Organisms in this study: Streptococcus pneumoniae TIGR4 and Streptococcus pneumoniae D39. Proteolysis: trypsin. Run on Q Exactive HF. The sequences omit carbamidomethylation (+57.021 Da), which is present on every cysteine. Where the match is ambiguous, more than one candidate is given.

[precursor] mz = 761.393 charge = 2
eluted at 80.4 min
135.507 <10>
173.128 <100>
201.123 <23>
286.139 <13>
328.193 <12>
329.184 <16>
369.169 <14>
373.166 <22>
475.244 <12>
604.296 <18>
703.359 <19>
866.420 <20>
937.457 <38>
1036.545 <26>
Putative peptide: TVGDLVAYVEEQAK (0.99)
Mods: none
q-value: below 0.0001
Protein: Acyl carrier protein (acpP, P0A2W0)
Residues: 61-74
Measured neutral mass: 1520.771 Da
Assigned peaks: 173.128 = a2; 937.457 = y8; 1036.545 = y9; 201.123 = b2; 373.166 = b4; 866.420 = y7; 703.359 = y6; 604.296 = y5; 329.184 = y3-NH3; 286.139 = int. GDL; 475.244 = y4